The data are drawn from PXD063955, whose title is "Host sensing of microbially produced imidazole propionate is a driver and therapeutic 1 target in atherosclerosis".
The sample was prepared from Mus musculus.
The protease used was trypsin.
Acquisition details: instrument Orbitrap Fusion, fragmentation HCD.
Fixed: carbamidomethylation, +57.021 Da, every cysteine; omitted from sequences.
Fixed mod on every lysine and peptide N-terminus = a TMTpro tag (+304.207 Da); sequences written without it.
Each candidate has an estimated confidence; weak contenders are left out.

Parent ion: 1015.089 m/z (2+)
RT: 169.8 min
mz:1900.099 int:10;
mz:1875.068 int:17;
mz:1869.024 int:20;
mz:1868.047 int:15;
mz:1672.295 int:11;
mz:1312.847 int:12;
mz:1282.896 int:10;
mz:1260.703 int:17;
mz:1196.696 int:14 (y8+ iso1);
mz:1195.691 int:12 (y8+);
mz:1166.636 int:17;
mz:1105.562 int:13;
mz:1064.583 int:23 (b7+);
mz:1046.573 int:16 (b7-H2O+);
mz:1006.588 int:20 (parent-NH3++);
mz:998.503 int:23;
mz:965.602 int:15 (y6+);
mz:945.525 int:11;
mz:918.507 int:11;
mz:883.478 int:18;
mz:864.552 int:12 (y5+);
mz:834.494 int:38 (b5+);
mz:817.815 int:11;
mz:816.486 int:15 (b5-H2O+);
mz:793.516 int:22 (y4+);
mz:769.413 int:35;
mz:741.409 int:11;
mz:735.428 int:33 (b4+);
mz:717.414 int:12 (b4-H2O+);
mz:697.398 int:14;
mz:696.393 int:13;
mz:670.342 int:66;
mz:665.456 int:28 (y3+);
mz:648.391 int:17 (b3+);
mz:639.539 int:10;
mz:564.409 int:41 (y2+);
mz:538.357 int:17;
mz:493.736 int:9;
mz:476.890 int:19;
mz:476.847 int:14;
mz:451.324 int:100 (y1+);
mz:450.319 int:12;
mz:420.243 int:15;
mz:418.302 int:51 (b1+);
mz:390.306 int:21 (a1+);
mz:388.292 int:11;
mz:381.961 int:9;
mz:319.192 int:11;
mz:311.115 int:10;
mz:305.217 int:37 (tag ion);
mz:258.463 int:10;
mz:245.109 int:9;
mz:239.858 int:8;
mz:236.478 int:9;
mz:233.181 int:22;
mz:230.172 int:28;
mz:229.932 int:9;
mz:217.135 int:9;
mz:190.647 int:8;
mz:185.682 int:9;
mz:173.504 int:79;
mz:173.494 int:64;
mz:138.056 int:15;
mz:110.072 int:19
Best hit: ITESVTETAQTIK (0.99)
Formula: C76[13C]14H155N17[15N]4O30
Calculated monoisotopic mass: 2028.1600 Da
Matched intensity: 40%
Protein match: Synapse-associated protein 1 (Syap1, Q9D5V6)
Protein's organism: Mus musculus
Order not shown by the fragments: T2-E3, T6-E7